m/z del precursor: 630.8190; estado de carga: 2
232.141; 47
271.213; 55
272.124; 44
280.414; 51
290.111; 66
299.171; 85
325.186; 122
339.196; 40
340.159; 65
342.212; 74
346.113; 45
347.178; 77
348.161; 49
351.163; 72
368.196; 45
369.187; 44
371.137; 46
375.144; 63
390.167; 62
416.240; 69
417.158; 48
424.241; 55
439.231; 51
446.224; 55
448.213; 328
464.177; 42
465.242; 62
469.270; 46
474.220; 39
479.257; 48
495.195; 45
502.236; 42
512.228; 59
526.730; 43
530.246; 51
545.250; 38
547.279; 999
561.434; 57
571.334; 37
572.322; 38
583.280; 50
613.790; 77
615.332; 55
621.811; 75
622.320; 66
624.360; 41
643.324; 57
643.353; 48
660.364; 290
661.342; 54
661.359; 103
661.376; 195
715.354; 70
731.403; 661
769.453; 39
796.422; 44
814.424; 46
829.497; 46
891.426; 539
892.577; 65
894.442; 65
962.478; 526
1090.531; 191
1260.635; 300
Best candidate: GLGAAC(+57.02)ALVTDGR
Probability: 0.99
Mods: carbamidomethylation on C6
Mass error: -4.6 ppm
Protein match: Dihydroxy-acid dehydratase (ilvD, B8H367)
Neutral mass: 1259.623 Da
Ion assignments: y(2) (232.141), b(4) (299.171), y(8)(2+) (446.224), y(4) (448.213), b(6)-H2O (512.228), b(6) (530.246), y(5) (547.279), prec-H2O(2+) (621.811), prec-NH3(2+) (622.320), y(6)-NH3 (643.353), y(6) (660.364), y(7) (731.403), y(8) (891.426), y(9) (962.478), y(11) (1090.531), prec (1260.635)

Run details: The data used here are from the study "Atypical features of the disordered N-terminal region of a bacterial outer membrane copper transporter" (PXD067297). Material from Caulobacter vibrioides NA1000 was analysed. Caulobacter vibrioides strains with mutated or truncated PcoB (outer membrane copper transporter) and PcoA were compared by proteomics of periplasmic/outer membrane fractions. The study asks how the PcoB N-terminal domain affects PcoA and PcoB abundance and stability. Recorded for this sample: strain: NA1000; medium: PYE. The protease here was trypsin. Acquisition instrument: timsTOF Pro.